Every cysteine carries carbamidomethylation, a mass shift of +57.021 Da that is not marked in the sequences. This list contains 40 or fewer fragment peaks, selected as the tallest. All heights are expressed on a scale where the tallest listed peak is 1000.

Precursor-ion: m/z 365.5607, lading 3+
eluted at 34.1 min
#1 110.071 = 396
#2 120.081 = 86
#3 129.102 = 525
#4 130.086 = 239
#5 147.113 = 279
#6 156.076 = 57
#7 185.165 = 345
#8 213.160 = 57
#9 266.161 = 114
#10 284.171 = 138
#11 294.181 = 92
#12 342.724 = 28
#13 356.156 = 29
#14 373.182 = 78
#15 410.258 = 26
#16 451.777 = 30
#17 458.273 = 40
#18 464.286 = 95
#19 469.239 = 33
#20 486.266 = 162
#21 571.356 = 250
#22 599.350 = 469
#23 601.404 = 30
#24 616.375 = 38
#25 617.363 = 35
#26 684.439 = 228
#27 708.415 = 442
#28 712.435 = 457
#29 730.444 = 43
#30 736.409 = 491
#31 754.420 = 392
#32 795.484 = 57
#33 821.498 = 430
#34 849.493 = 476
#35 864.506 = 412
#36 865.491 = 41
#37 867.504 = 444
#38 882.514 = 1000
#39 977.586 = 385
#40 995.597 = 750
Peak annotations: 147.113 is y(1) +K; 284.171 is y(2) +H; 795.484 is y(6); 882.514 is y(7) +S; 995.597 is y(8) +L; 213.160 is b(2) +VL; 129.102 is y(1)-H2O; 130.086 is y(1)-NH3; 266.161 is y(2)-H2O; 864.506 is y(7)-H2O; 865.491 is y(7)-NH3; 977.586 is y(8)-H2O; 185.165 is a(2); 373.182 is int SER; 486.266 is int LSER; 110.071 is imm(H)
Top hit: VLSERLLHK
Estimated confidence: 0.99
Mods: none; Formula: C49H87N15O13; Mass error: -0.5 ppm; Intensity explained: 51%; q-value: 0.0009; Taxon: Homo sapiens; Residues the ladder does not order: E4-L7

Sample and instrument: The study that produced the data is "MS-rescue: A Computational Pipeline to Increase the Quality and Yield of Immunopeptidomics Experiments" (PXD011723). Taxonomy: Homo sapiens. Immunopeptidomics of the Jurkat T-cell leukemia line, in which HLA class I peptides were isolated after cell lysis with different detergents at concentrations above or below their critical micelle concentration. The data serve to test a computational pipeline that refines peptide-spectrum assignment using the HLA allele binding specificities of the cell line. A protease was not used on the sample before the peptides were measured. Mass spectrometer used: Orbitrap Fusion Lumos.